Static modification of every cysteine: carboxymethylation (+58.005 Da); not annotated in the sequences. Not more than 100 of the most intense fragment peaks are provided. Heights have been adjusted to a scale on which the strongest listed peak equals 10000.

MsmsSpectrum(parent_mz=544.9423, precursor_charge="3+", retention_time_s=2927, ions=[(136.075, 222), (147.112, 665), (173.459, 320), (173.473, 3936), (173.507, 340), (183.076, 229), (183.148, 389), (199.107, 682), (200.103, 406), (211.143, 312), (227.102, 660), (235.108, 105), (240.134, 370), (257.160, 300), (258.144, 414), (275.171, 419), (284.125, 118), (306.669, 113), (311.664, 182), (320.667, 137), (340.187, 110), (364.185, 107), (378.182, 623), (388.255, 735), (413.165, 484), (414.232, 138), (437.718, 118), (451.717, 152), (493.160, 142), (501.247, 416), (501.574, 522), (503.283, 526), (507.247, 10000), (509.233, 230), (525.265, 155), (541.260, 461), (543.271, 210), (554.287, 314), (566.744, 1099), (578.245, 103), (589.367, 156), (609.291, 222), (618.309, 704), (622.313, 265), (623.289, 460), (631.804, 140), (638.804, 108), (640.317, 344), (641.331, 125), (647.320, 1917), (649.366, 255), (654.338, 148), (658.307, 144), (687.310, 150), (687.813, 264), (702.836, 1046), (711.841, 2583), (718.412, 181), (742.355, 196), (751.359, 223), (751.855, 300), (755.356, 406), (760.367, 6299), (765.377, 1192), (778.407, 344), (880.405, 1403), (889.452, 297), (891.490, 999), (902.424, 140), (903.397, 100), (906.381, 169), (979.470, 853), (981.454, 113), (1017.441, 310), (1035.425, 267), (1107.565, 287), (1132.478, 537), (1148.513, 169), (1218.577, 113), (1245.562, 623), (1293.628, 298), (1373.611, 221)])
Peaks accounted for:
- 147.112: y1
- 275.171: y2
- 388.255: y3
- 503.283: y4
- 618.309: y5
- 765.377: y6
- 880.405: y7
- 979.470: y8
- 1107.565: y9
- 554.287: y9^2+
- 1293.628: y11
- 647.320: y11^2+
- 711.841: y12^2+
- 760.367: y13^2+
- 507.247: y13^3+
- 211.143: b2
- 340.187: b3
- 1245.562: b11
- 623.289: b11^2+
- 257.160: y2-H2O
- 258.144: y2-NH3
- 638.804: y11-NH3^2+
- 702.836: y12-H2O^2+
- 751.359: y13-H2O^2+
- 751.855: y13-NH3^2+
- 183.148: a2
- 199.107: PE-CO internal
- 227.102: PE internal
- 284.125: PEG internal
- 413.165: PEGE internal
- 414.232: GEKV internal
- 541.260: PEGEK internal
Possible sequences:
- IPEGEKVDFDDIQK (very strong)
Theoretical neutral mass: 1631.8043 Da
Precursor error: +0.5 ppm
Share of listed intensity explained: 67%
Bond coverage: 12 of 13
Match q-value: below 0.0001
Protein: Troponin T, fast skeletal muscle (TNNT3, Q75NG9)
Location: 61-74
Measured neutral mass: 1631.805 Da

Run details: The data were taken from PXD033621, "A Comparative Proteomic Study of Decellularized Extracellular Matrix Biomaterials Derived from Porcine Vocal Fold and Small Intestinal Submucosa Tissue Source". Material from Sus scrofa was analysed. Recorded for this sample: material: vocal fold; treatment: native (not decellularized). The digestion used trypsin. Spectra from Orbitrap Fusion.